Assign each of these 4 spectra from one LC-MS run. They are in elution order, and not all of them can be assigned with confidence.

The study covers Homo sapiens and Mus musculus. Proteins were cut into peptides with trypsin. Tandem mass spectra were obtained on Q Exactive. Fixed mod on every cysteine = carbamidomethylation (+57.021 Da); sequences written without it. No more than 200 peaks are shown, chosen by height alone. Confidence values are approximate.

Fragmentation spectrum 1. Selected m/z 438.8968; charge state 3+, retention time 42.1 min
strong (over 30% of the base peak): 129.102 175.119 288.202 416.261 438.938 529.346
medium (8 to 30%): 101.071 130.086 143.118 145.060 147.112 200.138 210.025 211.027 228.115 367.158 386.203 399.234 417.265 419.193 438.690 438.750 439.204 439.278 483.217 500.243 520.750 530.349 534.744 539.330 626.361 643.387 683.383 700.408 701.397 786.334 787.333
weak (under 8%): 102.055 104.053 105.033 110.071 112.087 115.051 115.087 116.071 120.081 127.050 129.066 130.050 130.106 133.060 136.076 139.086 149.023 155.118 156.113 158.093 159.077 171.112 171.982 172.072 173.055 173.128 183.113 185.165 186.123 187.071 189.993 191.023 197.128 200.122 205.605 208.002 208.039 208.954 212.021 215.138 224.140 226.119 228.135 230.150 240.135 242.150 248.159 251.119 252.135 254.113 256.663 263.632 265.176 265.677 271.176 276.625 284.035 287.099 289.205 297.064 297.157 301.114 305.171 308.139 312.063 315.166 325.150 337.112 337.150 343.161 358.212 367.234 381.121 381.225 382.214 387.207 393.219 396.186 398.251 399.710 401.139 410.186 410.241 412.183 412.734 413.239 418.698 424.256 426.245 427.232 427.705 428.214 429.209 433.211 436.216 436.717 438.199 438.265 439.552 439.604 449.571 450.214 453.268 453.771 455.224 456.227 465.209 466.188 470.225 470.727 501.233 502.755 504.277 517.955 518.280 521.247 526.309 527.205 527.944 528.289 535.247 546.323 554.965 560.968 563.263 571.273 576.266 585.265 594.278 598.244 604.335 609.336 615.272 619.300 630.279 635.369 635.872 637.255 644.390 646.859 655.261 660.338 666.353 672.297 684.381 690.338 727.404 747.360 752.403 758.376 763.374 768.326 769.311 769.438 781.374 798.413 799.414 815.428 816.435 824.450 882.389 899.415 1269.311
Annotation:
175.12,y1 +R
288.20,y2 +L
416.26,y3 +Q
529.35,y4 +L
265.18,y4 2+
643.39,y5 +N
700.41,y6 +G
815.43,y7 +N[+0.9840]
200.14,b2 +AK
315.17,b3 +D
386.20,b4 +A
500.24,b5 +N
615.27,b6 +N[+0.9840]
308.14,b6 2+
672.30,b7 +G
786.33,b8 +N
899.42,b9 +L
450.21,b9 2+
158.09,y1-NH3
271.18,y2-NH3
398.25,y3-H2O
399.23,y3-NH3
200.12,y3-NH3 2+
256.66,y4-NH3 2+
626.36,y5-NH3
683.38,y6-NH3
798.41,y7-NH3
399.71,y7-NH3 2+
183.11,b2-NH3
297.16,b3-H2O
483.22,b5-NH3
598.24,b6-NH3
655.26,b7-NH3
768.33,b8-H2O
769.31,b8-NH3
882.39,b9-NH3
145.06,int. N[+0.9840]G-CO
159.08,int. DA-CO
172.07,int. GN
173.06,int. N[+0.9840]G
187.07,int. DA
228.14,int. NL
242.15,int. LQ
287.10,int. NN[+0.9840]G
301.11,int. DAN
401.14,int. NN[+0.9840]GN
429.21,int. KDAN
101.07,Q immonium
112.09,R-NH3 immonium
265.68,y4 2+ iso1
289.21,y2 iso1
387.21,b4 iso1
417.27,y3 iso1
530.35,y4 iso1
644.39,y5 iso1
684.38,y6-NH3 iso1
787.33,b8 iso1
799.41,y7-NH3 iso1
816.44,y7 iso1
Best candidate: AKDANN[+0.9840]GNLQLR (85%) or AKDAN[+0.9840]NGNLQLR (10%)
Precursor error: -0.2 ppm | Cleavages seen: 10 of 11 | Taxon: Homo sapiens | Observed mass: 1313.669 Da

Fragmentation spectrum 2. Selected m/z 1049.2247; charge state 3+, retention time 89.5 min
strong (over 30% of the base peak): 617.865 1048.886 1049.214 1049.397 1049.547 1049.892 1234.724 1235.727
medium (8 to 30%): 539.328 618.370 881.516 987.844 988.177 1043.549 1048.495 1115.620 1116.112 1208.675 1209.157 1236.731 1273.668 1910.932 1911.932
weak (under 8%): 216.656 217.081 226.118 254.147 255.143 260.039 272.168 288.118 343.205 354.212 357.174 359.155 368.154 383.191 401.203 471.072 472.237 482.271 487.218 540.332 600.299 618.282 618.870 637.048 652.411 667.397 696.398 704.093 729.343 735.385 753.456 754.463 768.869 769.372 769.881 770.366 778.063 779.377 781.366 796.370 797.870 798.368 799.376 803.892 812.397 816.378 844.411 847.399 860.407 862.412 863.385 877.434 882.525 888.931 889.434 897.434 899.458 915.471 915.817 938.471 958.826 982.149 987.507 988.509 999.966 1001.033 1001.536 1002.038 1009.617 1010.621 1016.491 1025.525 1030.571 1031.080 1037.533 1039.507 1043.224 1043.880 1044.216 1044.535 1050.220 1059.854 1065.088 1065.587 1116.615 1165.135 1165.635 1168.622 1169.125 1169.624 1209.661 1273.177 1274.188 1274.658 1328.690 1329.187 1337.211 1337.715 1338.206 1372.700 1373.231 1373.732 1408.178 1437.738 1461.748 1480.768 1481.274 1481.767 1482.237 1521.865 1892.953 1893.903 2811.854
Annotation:
272.17,y2 +PR
343.21,y3 +A
539.33,y5 +PV
652.41,y6 +L
753.46,y7 +T
881.52,y8 +Q
1009.62,y9 +K
1234.72,y11 +PQ
617.87,y11 2+
667.40,y12 2+ +V
1521.87,y14 +ST
1001.03,y18 2+
1065.09,y19 2+ +K
1115.62,y20 2+ +T
1165.14,y21 2+ +V
1208.68,y22 2+ +S
1273.18,y23 2+ +E
1337.21,y24 2+ +Q
1480.77,y27 2+ +SEA
987.51,y27 3+
401.20,b4
472.24,b5 +A
600.30,b6 +Q
729.34,b7 +E
816.38,b8 +S
1016.49,b10 +VT
812.40,b15 2+
1910.93,b18 +STV
255.14,y2-NH3
254.15,b3-H2O
383.19,b4-H2O
897.43,b9-H2O
1328.69,b13-H2O
803.89,b15-NH3 2+
847.40,b16-NH3 2+
1892.95,b18-H2O
1893.90,b18-NH3
1043.22,parent-NH3 3+
1048.89,parent 3+
217.08,int. SE
226.12,int. PQ
288.12,int. SEA
354.21,int. PQK
482.27,int. PQKQ
696.40,int. PQKQTL
540.33,y5 iso1
618.37,y11 2+ iso1
618.87,y11 2+ iso2
754.46,y7 iso1
882.53,y8 iso1
987.84,y27 3+ iso1
988.18,y27 3+ iso2
988.51,y27 3+ iso3
1001.54,y18 2+ iso1
1002.04,y18 2+ iso2
1010.62,y9 iso1
1043.55,parent-NH3 3+ iso1
1043.88,parent-NH3 3+ iso2
1044.22,parent-NH3 3+ iso3
1049.21,parent 3+ iso1
1049.55,parent 3+ iso2
1065.59,y19 2+ iso1
1116.11,y20 2+ iso1
1116.62,y20 2+ iso2
1165.64,y21 2+ iso1
1235.73,y11 iso1
1236.73,y11 iso2
1273.67,y23 2+ iso1
1337.72,y24 2+ iso1
1338.21,y24 2+ iso2
1481.27,y27 2+ iso1
1481.77,y27 2+ iso2
1911.93,b18 iso1
Best candidate: AISEAQESVTKTTNYSTVPQKQTLPVAPR selected as M+1 (99%)
Cleavages seen: 19 of 28 | Taxon: Homo sapiens | Observed mass: 3144.652 Da (M+1 peak)

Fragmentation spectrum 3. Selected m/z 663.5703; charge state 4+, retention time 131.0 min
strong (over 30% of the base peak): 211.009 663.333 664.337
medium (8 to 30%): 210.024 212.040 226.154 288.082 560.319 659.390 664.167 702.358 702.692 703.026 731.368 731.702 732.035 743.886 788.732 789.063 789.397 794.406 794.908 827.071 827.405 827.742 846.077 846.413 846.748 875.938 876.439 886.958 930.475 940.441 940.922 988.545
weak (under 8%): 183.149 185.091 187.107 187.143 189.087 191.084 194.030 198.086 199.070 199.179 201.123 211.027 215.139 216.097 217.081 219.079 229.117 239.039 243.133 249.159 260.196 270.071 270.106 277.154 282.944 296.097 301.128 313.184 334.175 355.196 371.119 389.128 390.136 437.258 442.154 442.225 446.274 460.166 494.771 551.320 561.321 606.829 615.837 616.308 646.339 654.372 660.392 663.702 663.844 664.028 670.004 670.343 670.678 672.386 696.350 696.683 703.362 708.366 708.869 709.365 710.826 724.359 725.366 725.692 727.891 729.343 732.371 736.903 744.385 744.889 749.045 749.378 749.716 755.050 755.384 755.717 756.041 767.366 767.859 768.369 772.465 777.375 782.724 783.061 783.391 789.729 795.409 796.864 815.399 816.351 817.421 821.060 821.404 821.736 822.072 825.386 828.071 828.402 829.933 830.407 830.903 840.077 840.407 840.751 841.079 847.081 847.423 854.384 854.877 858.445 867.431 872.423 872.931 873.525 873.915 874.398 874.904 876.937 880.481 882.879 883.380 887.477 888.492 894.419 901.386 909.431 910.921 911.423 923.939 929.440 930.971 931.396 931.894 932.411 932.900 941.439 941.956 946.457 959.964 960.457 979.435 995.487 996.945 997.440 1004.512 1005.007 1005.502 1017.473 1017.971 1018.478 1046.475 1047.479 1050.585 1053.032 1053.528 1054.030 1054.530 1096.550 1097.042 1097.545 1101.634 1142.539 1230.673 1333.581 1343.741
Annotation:
260.20,y2 +LK
446.27,y3 +W
560.32,y4 +N
659.39,y5 +V
772.47,y6 +I
708.37,y12 2+
743.89,y13 2+ +A
794.41,y14 2+ +T
875.94,y15 2+ +Y
1004.51,y17 2+ +KE
670.00,y17 3+
1053.03,y18 2+ +P
702.36,y18 3+
1096.55,y19 2+ +S
731.37,y19 3+
755.05,y20 3+ +A
788.73,y21 3+ +T
827.07,y22 3+ +D
846.08,y23 3+ +G
288.08,b3 +N[+0.9840]GD
389.13,b4 +T
460.17,b5 +A
901.39,b9
882.88,b17 2+
996.95,b19 2+ +DI
1046.48,b20 2+ +V
867.43,y15-NH3 2+
270.07,b3-H2O
371.12,b4-H2O
442.15,b5-H2O
883.38,b9-H2O
931.40,b18-H2O 2+
313.18,int. SPK
355.20,int. PKE
442.23,int. SPKE
561.32,y4 iso1
660.39,y5 iso1
670.34,y17 3+ iso1
670.68,y17 3+ iso2
702.69,y18 3+ iso1
703.03,y18 3+ iso2
703.36,y18 3+ iso3
708.87,y12 2+ iso1
709.37,y12 2+ iso2
731.70,y19 3+ iso1
732.04,y19 3+ iso2
732.37,y19 3+ iso3
744.39,y13 2+ iso1
744.89,y13 2+ iso2
755.38,y20 3+ iso1
755.72,y20 3+ iso2
789.06,y21 3+ iso1
789.40,y21 3+ iso2
789.73,y21 3+ iso3
794.91,y14 2+ iso1
795.41,y14 2+ iso2
827.41,y22 3+ iso1
827.74,y22 3+ iso2
828.07,y22 3+ iso3
846.41,y23 3+ iso1
846.75,y23 3+ iso2
847.08,y23 3+ iso3
876.44,y15 2+ iso1
876.94,y15 2+ iso2
931.89,b18-H2O 2+ iso1
997.44,b19 2+ iso1
1005.01,y17 2+ iso1
1005.50,y17 2+ iso2
1053.53,y18 2+ iso1
1054.03,y18 2+ iso2
1054.53,y18 2+ iso3
Best candidate: N[+0.9840]GDTASPKEYTAGREADDIVNWLK (98%)
Precursor error: +0.4 ppm | Cleavages seen: 17 of 23 | Observed mass: 2650.252 Da

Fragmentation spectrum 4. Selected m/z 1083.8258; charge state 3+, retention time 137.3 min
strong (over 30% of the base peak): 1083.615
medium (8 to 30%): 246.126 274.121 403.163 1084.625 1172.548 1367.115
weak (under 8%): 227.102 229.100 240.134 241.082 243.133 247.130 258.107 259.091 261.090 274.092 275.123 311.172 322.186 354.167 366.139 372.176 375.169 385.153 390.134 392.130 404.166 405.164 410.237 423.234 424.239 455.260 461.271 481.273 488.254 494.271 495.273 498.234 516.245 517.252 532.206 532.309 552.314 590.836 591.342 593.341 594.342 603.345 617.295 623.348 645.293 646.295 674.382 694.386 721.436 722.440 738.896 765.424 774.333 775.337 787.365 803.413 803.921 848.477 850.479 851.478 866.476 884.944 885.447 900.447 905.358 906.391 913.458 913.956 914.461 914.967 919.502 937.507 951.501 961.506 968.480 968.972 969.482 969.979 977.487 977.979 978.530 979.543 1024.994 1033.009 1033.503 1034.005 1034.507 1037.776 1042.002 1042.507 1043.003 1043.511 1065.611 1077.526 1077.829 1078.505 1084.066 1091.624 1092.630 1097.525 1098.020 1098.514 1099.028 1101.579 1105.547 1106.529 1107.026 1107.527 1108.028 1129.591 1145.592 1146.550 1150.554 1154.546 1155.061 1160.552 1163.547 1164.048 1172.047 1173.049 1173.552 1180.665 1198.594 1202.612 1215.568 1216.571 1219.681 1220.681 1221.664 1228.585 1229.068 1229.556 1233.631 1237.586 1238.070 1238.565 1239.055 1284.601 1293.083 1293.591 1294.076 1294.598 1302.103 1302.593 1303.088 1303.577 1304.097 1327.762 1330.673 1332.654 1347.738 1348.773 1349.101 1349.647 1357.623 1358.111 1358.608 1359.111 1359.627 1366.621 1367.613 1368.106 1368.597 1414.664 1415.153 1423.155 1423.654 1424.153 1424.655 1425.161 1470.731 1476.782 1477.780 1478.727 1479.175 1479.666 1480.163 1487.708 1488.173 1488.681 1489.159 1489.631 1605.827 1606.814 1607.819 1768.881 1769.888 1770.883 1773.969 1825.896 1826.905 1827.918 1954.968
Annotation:
322.19,y2 +FR
423.23,y3 +T
494.27,y4 +A
593.34,y5 +V
721.44,y6 +K
850.48,y7 +E
978.53,y8 +Q
1091.62,y9 +I
1219.68,y10 +Q
1347.74,y11 +Q
674.38,y11 2+
1476.78,y12 +E
738.90,y12 2+
1605.83,y13 +E
803.41,y13 2+
1768.88,y14 +Y
884.94,y14 2+
1825.90,y15 +G
913.46,y15 2+
977.49,y16 2+ +Q
1042.00,y17 2+ +E
1106.53,y18 2+ +E
1172.05,y19 2+ +M
1237.59,y20 2+ +M
1302.10,y21 2+ +E
1366.62,y22 2+ +E
1423.16,y23 2+ +L
274.12,b2 +CL
403.16,b3 +E
516.25,b4 +L
645.29,b5 +E
774.33,b6 +E
961.51,y8-NH3
968.48,y16-H2O 2+
968.97,y16-NH3 2+
1033.01,y17-H2O 2+
1033.50,y17-NH3 2+
1097.53,y18-H2O 2+
1163.55,y19-NH3 2+
1229.07,y20-NH3 2+
1293.08,y21-H2O 2+
1293.59,y21-NH3 2+
1357.62,y22-H2O 2+
1358.11,y22-NH3 2+
1479.18,y24-NH3 2+
385.15,b3-H2O
498.23,b4-H2O
246.13,a2
375.17,a3
488.25,a4
617.30,a5
241.08,int. EE-H2O
243.13,int. LE
258.11,int. EQ
259.09,int. EE
261.09,int. EM
354.17,int. ELE-H2O
372.18,int. ELE
390.13,int. EEM
392.13,int. EMM
247.13,a2 iso1
275.12,b2 iso1
404.17,b3 iso1
424.24,y3 iso1
495.27,y4 iso1
517.25,b4 iso1
594.34,y5 iso1
646.30,b5 iso1
722.44,y6 iso1
775.34,b6 iso1
803.92,y13 2+ iso1
851.48,y7 iso1
885.45,y14 2+ iso1
913.96,y15 2+ iso1
914.46,y15 2+ iso2
914.97,y15 2+ iso3
1034.01,y17-NH3 2+ iso1
1034.51,y17-NH3 2+ iso2
1042.51,y17 2+ iso1
1043.00,y17 2+ iso2
1043.51,y17 2+ iso3
1092.63,y9 iso1
1098.02,y18-H2O 2+ iso1
1098.51,y18-H2O 2+ iso2
1107.03,y18 2+ iso1
1107.53,y18 2+ iso2
1108.03,y18 2+ iso3
1164.05,y19-NH3 2+ iso1
1172.55,y19 2+ iso1
1173.05,y19 2+ iso2
1173.55,y19 2+ iso3
1220.68,y10 iso1
1302.59,y21 2+ iso1
1303.09,y21 2+ iso2
1358.61,y22-NH3 2+ iso1
1359.11,y22-NH3 2+ iso2
1367.12,y22 2+ iso1
1367.61,y22 2+ iso2
1368.11,y22 2+ iso3
1423.65,y23 2+ iso1
1424.15,y23 2+ iso2
1424.66,y23 2+ iso3
1477.78,y12 iso1
1479.67,y24-NH3 2+ iso1
1480.16,y24-NH3 2+ iso2
1769.89,y14 iso1
1770.88,y14 iso2
1826.91,y15 iso1
1827.92,y15 iso2
Best candidate: CLELEEMMEEQGYEEQQIQEKVATFR selected as M+2 (65%) or CLELEEMMEEQ[+0.9840]GYEEQQIQEKVATFR selected as M+1 (30%)
Observed mass: 3248.456 Da (M+2 peak)